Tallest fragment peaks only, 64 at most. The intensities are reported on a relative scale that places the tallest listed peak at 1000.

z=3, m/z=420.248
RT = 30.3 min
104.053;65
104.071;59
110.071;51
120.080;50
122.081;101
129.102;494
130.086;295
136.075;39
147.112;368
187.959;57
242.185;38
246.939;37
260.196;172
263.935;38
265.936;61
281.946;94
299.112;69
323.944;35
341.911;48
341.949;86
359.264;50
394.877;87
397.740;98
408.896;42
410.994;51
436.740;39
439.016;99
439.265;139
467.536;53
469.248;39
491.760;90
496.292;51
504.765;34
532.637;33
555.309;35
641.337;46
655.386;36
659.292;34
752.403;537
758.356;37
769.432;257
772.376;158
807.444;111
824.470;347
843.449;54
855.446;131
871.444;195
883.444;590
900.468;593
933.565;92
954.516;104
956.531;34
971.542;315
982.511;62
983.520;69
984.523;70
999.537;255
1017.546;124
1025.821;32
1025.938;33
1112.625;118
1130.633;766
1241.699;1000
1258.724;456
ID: KLRQENMVLK
Reliability: confident, 99%
Matched intensity: 59% | Cleavages seen: 7 of 9 | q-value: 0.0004 | Protein match: Sterol regulatory element-binding protein 2 (SREBF2, Q12772) | Protein positions: 386-395 | Protein's organism: Homo sapiens | Measured neutral mass: 1257.722 Da | Order not fixed by the main ion series: R3-E5
Peak annotations:
ion	m/z
Imm-M	104.053
y1-H2O	129.102
y1-NH3	130.086
y1	147.112
b2	242.185
y2	260.196
y3	359.264
b8-NH3 2+	491.760
b5	655.386
b6-NH3	752.403
b6	769.432
b7-NH3	883.444
b7	900.468
a8	971.542
b8-NH3	982.511
b8-NH3 isotope	983.520
b8-NH3 2nd isotope	984.523
b8	999.537
y8	1017.546
b9	1112.625
y9	1130.633
precursor	1258.724

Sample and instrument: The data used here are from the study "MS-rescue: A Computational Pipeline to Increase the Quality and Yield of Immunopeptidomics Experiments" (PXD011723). The sample material stems from Homo sapiens. Immunopeptidomics of the Jurkat T-cell leukemia line, in which HLA class I peptides were isolated after cell lysis with different detergents at concentrations above or below their critical micelle concentration. The data serve to test a computational pipeline that refines peptide-spectrum assignment using the HLA allele binding specificities of the cell line. Sample details: strain: Jurkat; material: cells; health: T-cell acute lymphoblastic leukemia; treatment: lysis with Triton X-100; dose: 0.113% (w/v); detergent concentration: high relative to critical micelle concentration; extract: HLA class I immunoprecipitation (W6/32); fraction: pooled odd fractions. The experiment did not involve protease digestion of the sample. The instrument was Orbitrap Fusion Lumos.